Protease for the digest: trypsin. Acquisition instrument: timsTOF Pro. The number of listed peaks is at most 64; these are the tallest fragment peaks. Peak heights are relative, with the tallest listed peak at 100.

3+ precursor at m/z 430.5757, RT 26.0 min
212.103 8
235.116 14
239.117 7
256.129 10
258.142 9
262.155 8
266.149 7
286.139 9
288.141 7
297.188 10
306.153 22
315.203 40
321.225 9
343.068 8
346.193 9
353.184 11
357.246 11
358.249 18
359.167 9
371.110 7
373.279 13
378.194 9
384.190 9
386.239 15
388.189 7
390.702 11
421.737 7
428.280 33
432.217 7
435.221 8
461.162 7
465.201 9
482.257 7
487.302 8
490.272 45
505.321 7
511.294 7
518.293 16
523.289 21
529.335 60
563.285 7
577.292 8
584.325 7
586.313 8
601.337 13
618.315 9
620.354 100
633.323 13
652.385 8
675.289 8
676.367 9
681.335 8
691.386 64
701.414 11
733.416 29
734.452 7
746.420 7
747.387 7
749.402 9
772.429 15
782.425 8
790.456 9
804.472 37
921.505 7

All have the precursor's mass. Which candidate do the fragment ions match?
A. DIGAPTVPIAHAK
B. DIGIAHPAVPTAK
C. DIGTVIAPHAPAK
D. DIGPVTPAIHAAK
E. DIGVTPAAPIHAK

Answer C: DIGTVIAPHAPAK. Tally of matched b and y ions: 1 for A, 1 for B, 9 for C, 2 for D and 2 for E.

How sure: firm, 99%
Ion assignments: {"a(3)": 258.142, "y(5)^2": 262.155, "b(3)": 286.139, "int APH": 306.153, "y(3)": 315.203, "y(7)^2": 346.193, "y(4)": 386.239, "y(5)": 523.289, "y(6)": 620.354, "y(7)": 691.386, "y(8)": 804.472}